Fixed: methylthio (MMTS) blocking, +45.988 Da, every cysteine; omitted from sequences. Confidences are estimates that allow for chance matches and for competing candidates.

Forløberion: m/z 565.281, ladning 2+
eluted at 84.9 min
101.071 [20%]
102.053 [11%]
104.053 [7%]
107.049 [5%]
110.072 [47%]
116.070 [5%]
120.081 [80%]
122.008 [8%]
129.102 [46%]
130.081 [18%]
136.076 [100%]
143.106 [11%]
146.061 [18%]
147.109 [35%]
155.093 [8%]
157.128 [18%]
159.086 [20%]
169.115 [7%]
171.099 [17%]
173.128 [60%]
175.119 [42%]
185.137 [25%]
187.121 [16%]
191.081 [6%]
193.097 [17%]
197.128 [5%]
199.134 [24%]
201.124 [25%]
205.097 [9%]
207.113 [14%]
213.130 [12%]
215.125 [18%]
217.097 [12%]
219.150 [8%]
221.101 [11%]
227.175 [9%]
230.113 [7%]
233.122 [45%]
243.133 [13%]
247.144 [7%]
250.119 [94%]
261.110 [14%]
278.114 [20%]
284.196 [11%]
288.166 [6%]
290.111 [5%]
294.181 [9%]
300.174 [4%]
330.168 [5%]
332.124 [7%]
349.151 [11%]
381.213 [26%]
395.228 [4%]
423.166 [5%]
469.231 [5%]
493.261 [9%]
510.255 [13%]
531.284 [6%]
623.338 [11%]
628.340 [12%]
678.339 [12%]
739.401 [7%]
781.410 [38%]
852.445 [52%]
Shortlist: {"NYASALESFK": "near certain, 99%"}
Modifications: none
Molecular formula: C51H76N12O17
Intensity explained: 42%
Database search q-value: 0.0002
From protein: SGT1 homolog, MIS12 kinetochore complex assembly cochaperone (SUGT1, A0A8V0X843)
Position in protein: 87-96
Protein's organism: Gallus gallus
Precursor neutral mass: 1128.547 Da
What each peak is: immonium E (102.05); immonium F (120.08); y1-H2O (129.10); immonium Y (136.08); internal ASA (230.11); a2 (250.12); b2 (278.11); y2 (294.18); internal LES (330.17); b3-NH3 (332.12); b3 (349.15); y3 (381.21); y4 (510.26); y5 (623.34); y7 (781.41); y8 (852.45)

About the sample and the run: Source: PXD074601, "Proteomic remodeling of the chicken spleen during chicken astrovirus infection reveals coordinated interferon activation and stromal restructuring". Sample organism: Gallus gallus. Experimental condition: strain: specific-pathogen-free White Leghorn; material: spleen; time: 4 days post-infection. The proteins had been digested by trypsin. MS used: Q Exactive.